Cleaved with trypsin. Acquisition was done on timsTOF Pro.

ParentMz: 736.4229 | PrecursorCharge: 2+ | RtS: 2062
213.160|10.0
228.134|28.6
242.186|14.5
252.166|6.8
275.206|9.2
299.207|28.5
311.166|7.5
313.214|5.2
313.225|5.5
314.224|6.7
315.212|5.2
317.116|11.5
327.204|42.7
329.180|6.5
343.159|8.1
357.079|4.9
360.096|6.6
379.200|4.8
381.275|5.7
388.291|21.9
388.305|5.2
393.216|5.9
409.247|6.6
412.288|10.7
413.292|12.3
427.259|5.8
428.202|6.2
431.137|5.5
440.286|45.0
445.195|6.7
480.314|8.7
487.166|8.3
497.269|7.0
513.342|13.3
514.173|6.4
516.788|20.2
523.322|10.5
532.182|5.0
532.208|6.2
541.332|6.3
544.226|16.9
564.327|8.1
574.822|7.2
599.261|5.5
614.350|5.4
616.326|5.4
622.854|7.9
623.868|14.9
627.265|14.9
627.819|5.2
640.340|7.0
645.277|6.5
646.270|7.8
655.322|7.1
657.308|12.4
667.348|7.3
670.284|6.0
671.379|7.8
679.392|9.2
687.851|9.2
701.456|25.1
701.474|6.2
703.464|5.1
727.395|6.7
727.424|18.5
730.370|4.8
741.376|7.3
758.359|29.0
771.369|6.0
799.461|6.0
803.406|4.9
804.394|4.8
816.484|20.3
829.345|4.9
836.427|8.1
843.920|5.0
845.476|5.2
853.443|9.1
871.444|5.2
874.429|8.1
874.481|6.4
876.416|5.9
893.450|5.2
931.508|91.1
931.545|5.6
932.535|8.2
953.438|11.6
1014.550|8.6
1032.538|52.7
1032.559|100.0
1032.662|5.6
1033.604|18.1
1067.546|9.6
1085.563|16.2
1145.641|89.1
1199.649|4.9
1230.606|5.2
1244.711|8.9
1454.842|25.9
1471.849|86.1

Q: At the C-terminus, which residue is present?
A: K, lysine.

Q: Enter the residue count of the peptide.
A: A total of 14 residues.

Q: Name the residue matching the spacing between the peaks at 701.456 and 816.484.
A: Gap of 115.028 observed, consistent with residue mass 115.027 for aspartate (D).

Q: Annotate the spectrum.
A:
* 213.16 = int(LV)
* 228.13 = b3
* 242.19 = int(IK)
* 275.21 = y2
* 299.21 = a4
* 327.20 = b4
* 388.29 = y3
* 440.29 = b5
* 445.20 = int(LTN[Deamidated]D)
* 513.34 = a6
* 516.79 = y9^2
* 523.32 = b6-H2O
* 541.33 = b6
* 564.33 = y10-H2O^2
* 614.35 = y11-NH3^2
* 622.85 = y11^2
* 679.39 = y12^2
* 701.46 = y6
* 727.42 = prec-H2O^2
* 799.46 = y7-NH3
* 816.48 = y7
* 931.51 = y8
* 1014.55 = y9-H2O
* 1032.56 = y9
* 1145.64 = y10
* 1244.71 = y11

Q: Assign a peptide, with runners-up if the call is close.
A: GGLVLTN[Deamidated]DEAIIKK (very high)

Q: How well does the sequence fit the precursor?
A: m/z (calc) = 736.4220; error = +1.3 ppm.

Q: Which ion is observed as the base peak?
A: m/z 1032.559 is assigned as y9, that is, the last 9 residues (TNDEAIIKK), charge 1+.